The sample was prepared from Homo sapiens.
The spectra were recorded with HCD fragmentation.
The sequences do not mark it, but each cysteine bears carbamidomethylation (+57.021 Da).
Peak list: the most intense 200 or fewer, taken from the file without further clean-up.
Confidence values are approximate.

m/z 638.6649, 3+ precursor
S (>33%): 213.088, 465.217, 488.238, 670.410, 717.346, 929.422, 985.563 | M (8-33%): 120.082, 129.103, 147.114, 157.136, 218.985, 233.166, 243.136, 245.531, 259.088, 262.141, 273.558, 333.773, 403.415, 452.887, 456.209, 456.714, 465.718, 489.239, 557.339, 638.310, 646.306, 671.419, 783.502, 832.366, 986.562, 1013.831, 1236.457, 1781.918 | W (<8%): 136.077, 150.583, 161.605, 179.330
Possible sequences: {"KSLLDIISDPDAGTPEDK": "very strong, 99%"}
Theoretical neutral mass: 1912.9630 Da
Explained intensity: 72%
Backbone bonds with an ion: 9 of 17
From protein: Sec1 family domain-containing protein 1 (SCFD1, Q8WVM8)
Location: 436-453
Species: Homo sapiens
Stretches of unproven order: K1-I6, S8-D9, G13-T14, P15-E16
Annotated peaks: y1-H2O at 129.103, y1 at 147.114, int(DP) at 213.088, y2 at 262.141, y9-H2O^2 at 456.209, y9^2 at 465.217, y9^2 13C at 465.718, y4 at 488.238, y4 13C at 489.239, y6 at 646.306, b6 at 670.410, b6 13C at 671.419, y7 at 717.346, b7 at 783.502, y8 at 832.366, y9 at 929.422, b9 at 985.563, b9 13C at 986.562